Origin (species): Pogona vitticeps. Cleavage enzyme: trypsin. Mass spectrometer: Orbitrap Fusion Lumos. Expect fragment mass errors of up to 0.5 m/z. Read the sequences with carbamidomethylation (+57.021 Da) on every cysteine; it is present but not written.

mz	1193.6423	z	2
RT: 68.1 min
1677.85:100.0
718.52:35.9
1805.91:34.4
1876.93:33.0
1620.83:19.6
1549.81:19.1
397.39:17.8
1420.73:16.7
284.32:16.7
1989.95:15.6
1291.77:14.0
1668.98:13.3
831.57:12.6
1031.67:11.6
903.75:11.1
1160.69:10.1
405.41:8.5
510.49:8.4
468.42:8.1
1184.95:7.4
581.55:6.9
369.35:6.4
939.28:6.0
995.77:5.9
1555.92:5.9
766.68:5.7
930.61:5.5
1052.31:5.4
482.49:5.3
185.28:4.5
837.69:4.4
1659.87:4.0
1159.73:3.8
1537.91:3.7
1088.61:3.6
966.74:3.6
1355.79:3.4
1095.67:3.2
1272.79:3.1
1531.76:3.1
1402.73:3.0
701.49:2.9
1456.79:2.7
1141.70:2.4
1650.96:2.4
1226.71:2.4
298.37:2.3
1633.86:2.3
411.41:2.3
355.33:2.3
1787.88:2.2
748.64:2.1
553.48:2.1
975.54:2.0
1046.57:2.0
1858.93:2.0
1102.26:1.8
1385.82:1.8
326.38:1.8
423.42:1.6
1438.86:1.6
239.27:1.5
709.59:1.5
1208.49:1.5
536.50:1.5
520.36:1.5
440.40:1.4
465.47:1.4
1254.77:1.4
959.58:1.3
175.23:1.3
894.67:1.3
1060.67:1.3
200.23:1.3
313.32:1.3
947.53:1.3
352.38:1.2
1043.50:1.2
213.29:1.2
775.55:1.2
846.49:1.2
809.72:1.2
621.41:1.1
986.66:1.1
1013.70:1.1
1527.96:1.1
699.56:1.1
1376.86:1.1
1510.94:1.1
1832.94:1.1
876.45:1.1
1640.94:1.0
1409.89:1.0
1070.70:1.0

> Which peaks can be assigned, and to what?
175.23 y1, 405.41 y3, 520.36 y4, 621.41 y5, 718.52 y6, 831.57 y7, 930.61 y8, 1031.67 y9, 1160.69 y10, 1291.77 y11, 1420.73 y12, 1549.81 y13, 1620.83 y14, 1677.85 y15, 1805.91 y16, 903.75 y16^2, 1876.93 y17, 939.28 y17^2, 1989.95 y18, 995.77 y18^2, 1052.31 y19^2, 185.28 b2, 284.32 b3, 397.39 b4, 510.49 b5, 581.55 b6, 709.59 b7, 766.68 b8, 837.69 b9, 966.74 b10, 1095.67 b11, 1226.71 b12, 1355.79 b13, 1456.79 b14, 1555.92 b15, 1668.98 b16, 701.49 y6-NH3, 1402.73 y12-H2O, 1531.76 y13-H2O, 1659.87 y15-H2O, 1787.88 y16-H2O, 748.64 b8-H2O, 1438.86 b14-H2O, 1537.91 b15-H2O, 1650.96 b16-H2O, 369.35 a4, 482.49 a5, 553.48 a6, 1184.95 p-H2O^2

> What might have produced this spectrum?
ALVILAKGAEEMETVIPTDVMR - 0.99